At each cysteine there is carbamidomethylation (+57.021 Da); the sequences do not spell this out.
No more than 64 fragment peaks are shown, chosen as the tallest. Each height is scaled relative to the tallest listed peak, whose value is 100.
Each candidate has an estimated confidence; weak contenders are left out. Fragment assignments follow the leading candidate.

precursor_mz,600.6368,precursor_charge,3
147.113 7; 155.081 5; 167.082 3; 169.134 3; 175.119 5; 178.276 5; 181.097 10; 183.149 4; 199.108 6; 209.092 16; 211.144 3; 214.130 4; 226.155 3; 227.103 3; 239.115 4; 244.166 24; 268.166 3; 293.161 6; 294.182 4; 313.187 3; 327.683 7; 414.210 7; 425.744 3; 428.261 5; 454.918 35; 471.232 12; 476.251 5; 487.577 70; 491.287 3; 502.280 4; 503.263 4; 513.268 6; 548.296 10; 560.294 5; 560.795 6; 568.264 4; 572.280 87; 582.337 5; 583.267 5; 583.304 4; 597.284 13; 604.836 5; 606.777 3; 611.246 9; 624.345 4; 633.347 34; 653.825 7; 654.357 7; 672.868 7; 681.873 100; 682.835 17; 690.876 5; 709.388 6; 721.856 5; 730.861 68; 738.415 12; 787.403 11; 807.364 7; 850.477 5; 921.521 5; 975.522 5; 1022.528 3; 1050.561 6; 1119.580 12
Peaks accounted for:
  147.113 y1
  155.081 int(PG)
  183.149 int(PL-CO)
  199.108 a2
  209.092 b2-H2O
  211.144 int(PL)
  226.155 y2-H2O
  227.103 b2
  244.166 y2
  268.166 int(LPG)
  313.187 y3-H3PO4
  428.261 int(GLTR)
  476.251 b5-H2O
  487.577 y13(3+)
  513.268 y5-H3PO4
  548.296 y10-H3PO4(2+)
  597.284 y10(2+)
  604.836 y11-H3PO4(2+)
  611.246 y5
  633.347 y12-H3PO4(2+)
  653.825 y11(2+)
  654.357 int(PGLTRE)
  681.873 y13-H3PO4(2+)
  709.388 y7-H3PO4
  721.856 y13-H2O(2+)
  730.861 y13(2+)
  738.415 y14-H3PO4(2+)
  787.403 y14(2+)
  807.364 y7
  975.522 b9-H2O
Putative IDs:
1. EPLPGLTREPVAES(+79.97)PK: very strong, 99%
Modified residues: phosphorylation on S14 | Formula: C76H127N20O28P | Monoisotopic mass: 1798.8866 Da | Precursor mass error: +1.1 ppm | Explained intensity: 60% | Bonds covered: 8 of 15

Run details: Species listed for the study: Saccharomyces cerevisiae and Homo sapiens. Experimental condition: extract: phosphopeptides (Fe(III)-IMAC enrichment). What were the spectra measured on? Orbitrap Fusion Lumos.